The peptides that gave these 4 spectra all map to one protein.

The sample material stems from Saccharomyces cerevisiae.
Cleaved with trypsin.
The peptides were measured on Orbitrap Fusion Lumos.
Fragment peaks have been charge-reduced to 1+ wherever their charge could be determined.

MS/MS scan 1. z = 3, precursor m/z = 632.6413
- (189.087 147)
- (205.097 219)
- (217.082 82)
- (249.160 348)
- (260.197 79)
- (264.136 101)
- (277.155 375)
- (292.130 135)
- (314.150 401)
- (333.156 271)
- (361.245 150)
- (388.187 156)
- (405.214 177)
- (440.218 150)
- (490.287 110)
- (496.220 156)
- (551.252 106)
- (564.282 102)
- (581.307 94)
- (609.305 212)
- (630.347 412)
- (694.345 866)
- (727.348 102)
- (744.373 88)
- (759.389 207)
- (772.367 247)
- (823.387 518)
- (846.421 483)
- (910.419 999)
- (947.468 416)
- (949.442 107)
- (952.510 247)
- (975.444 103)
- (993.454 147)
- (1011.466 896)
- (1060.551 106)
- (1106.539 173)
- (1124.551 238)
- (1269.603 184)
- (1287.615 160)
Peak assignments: TS internal 189.087 | b2 205.097 | SE internal 217.082 | YL-CO internal 249.160 | y2 260.197 | QY-CO internal 264.136 | YL internal 277.155 | QY internal 292.130 | b3 333.156 | y3 361.245 | QYL internal 405.214 | YLY internal 440.218 | y4 490.287 | b4 496.220 | a5 581.307 | b5 609.305 | y6-CH4SO 630.347 | y6 694.345 | a6 744.373 | y7-CH4SO 759.389 | b6 772.367 | y7 823.387 | y14++ 846.421 | y8 910.419 | y9-CH4SO 947.468 | y9-H2O 993.454 | y9 1011.466 | y10-CH4SO 1060.551 | y10-H2O 1106.539 | y10 1124.551 | y11-H2O 1269.603 | y11 1287.615
Peptide: GFQYLYLTSEGM[Oxidation]ETLK (prob. 99%)

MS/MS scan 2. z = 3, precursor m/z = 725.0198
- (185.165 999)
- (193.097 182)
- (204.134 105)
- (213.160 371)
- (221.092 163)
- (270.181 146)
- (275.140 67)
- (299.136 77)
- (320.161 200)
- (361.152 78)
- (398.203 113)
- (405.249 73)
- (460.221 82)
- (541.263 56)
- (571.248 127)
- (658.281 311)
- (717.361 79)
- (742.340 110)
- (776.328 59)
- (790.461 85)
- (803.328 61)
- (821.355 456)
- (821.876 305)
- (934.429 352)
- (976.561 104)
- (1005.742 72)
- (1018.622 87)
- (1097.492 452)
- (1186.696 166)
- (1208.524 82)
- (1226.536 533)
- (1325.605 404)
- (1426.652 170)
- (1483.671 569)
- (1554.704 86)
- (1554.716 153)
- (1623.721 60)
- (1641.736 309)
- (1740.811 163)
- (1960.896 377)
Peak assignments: a2 185.165 | GY-CO internal 193.097 | y2 204.134 | b2 213.160 | GY internal 221.092 | b3 270.181 | VGY internal 320.161 | y5 571.248 | y6 658.281 | y13++ 742.340 | y7-H2O 803.328 | y8 934.429 | y9 1097.492 | y10-H2O 1208.524 | y10 1226.536 | y11 1325.605 | y12 1426.652 | y13 1483.671 | y14 1554.704 | y15-H2O 1623.721 | y15 1641.736 | y16 1740.811 | y18 1960.896
Peptide: LVGYVSAGTVEYLYSHDDGK (prob. 99%)

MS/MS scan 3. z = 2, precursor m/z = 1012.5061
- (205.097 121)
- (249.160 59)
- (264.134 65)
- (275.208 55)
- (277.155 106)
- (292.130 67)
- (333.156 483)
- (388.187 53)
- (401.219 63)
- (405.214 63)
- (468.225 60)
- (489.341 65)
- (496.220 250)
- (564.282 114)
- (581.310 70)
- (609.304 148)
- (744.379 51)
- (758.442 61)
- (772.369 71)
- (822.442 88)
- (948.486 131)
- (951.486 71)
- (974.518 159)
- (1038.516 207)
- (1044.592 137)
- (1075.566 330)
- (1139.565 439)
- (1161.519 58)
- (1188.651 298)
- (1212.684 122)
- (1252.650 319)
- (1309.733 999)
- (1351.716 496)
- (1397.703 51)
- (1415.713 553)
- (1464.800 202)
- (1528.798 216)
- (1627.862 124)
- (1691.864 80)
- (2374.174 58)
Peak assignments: b2 205.097 | YL-CO internal 249.160 | QY-CO internal 264.134 | y2 275.208 | YL internal 277.155 | QY internal 292.130 | b3 333.156 | QYL internal 405.214 | a4 468.225 | y4 489.341 | b4 496.220 | a5 581.310 | b5 609.304 | a6 744.379 | y7-CH4SO 758.442 | b6 772.369 | y7 822.442 | y8 951.486 | y9-CH4SO 974.518 | y9 1038.516 | y10-CH4SO 1075.566 | y10 1139.565 | y11-CH4SO 1188.651 | y11 1252.650 | y12-CH4SO 1351.716 | y12-H2O 1397.703 | y12 1415.713 | y13-CH4SO 1464.800 | y13 1528.798 | y14-CH4SO 1627.862 | y14 1691.864
Peptide: GFQYLYLTSEGM[Oxidation]ETLKK (prob. 99%)

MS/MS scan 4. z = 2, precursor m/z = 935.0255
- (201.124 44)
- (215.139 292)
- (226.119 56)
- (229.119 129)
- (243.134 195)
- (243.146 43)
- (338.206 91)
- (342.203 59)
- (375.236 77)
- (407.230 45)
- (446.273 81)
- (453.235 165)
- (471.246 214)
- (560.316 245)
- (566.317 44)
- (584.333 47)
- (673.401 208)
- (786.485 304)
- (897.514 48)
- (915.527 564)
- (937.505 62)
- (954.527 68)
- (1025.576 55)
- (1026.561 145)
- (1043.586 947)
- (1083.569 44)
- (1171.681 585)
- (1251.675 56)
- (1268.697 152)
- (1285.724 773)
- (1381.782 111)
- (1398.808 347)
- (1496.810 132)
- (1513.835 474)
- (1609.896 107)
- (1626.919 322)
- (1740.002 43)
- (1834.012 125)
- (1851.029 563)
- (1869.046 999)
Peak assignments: SI internal 201.124 | a2 215.139 | LD internal 229.119 | b2 243.134 | NK internal 243.146 | b3-H2O 338.206 | ILD internal 342.203 | y3 375.236 | y4 446.273 | b4-H2O 453.235 | b4 471.246 | y5 560.316 | b5-H2O 566.317 | b5 584.333 | y6 673.401 | y7 786.485 | y8-H2O 897.514 | y8 915.527 | b8-NH3 937.505 | b8 954.527 | y9-H2O 1025.576 | y9-NH3 1026.561 | y9 1043.586 | b9 1083.569 | y10 1171.681 | y11-NH3 1268.697 | y11 1285.724 | y12-NH3 1381.782 | y12 1398.808 | y13-NH3 1496.810 | y13 1513.835 | y14-NH3 1609.896 | y14 1626.919 | y15 1740.002 | p 1869.046
Peptide: EILDLNKQELINASIR (prob. 99%)

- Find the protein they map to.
  Acetyl-CoA carboxylase (ACC1, Q00955).